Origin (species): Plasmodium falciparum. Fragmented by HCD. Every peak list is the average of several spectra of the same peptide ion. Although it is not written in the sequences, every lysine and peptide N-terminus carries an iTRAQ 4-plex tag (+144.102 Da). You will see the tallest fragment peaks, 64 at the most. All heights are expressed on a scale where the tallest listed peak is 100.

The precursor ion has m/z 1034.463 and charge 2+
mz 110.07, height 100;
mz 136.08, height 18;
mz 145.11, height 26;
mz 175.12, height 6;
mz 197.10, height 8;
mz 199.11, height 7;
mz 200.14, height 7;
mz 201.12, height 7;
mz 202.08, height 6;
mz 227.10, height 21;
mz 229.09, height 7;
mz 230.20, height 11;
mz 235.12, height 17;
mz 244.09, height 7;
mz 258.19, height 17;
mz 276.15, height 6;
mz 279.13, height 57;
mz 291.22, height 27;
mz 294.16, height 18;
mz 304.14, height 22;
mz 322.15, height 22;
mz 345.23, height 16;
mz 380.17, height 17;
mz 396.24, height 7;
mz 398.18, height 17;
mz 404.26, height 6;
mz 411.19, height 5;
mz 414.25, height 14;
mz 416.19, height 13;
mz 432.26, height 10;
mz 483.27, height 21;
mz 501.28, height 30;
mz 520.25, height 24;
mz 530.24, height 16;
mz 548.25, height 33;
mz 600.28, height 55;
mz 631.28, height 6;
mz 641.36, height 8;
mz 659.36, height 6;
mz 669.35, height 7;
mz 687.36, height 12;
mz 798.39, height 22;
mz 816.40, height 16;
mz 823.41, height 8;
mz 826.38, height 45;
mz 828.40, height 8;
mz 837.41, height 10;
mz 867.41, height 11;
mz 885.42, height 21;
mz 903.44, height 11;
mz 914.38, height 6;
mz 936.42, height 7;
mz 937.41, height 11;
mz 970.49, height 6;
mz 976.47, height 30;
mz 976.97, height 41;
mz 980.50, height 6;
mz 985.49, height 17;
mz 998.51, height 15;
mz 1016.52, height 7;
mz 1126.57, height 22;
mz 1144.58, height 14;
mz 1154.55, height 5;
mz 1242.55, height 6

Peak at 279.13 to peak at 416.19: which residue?
Difference 137.06, in line with histidine (H) (residue mass 137.06).

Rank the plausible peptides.
LSSS(ph)WESLQPEPSHPY (0.90); LSS(ph)SWESLQPEPSHPY (0.10)

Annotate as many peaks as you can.
H immonium (110.07), y2 (279.13), y5 (600.28), y7 (826.38), PEPSH internal (548.25), b4-H3PO4 (501.28), cleaved tag (145.11), PSH internal (322.15), PSH-H2O internal (304.14), PE internal (227.10), Y immonium (136.08), y3-H2O (398.18), b1 (258.19), HP internal (235.12), b6-H3PO4 (816.40), b2 (345.23), b3-H2O (414.25), b9-H3PO4 (1144.58), y3 (416.19), b5-H3PO4 (687.36), b7-H3PO4 (903.44), y8-NH3 (937.41), a1 (230.20), b3 (432.26), y8-H2O (936.42), b8-H3PO4 (1016.52), SL internal (201.12), PE-CO internal (199.11), b6 (914.38), b9 (1242.55), a3 (404.26), PEPS internal (411.19), y10 (1154.55)